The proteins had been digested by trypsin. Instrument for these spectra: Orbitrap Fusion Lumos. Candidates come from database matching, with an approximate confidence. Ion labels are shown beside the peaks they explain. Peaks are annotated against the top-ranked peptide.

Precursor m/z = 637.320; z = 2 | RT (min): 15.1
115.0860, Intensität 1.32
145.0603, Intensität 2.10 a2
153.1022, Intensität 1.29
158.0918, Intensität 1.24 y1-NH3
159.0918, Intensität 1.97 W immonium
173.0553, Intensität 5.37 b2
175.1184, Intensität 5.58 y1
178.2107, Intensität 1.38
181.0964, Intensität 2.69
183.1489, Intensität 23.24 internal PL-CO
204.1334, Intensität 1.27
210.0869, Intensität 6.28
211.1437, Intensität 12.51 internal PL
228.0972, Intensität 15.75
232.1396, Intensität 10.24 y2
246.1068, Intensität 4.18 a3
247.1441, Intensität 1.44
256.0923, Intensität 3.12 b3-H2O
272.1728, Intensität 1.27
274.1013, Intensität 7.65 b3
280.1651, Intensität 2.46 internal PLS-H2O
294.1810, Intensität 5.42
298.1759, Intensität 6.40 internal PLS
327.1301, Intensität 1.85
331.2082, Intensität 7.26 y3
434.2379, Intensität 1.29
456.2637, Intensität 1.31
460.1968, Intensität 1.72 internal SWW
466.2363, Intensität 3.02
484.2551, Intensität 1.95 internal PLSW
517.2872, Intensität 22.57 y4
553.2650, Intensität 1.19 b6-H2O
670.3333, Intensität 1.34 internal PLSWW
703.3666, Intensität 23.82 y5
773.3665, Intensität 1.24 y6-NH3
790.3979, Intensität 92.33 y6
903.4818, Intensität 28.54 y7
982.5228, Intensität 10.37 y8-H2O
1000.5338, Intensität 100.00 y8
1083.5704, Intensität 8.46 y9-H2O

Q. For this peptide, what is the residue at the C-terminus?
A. The residue is arginine (R).

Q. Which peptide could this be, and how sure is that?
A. DGTPLSWWVGR (0.99)

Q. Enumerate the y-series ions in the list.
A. y1, y2, y3, y4, y5, y6, y7 and y8.

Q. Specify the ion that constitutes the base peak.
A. m/z 1000.5338, ion y8, the last 8 residues (PLSWWVGR), charge 1+.

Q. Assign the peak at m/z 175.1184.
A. What appears at m/z 175.1184 is y1, namely the last residue (R), charge 1+.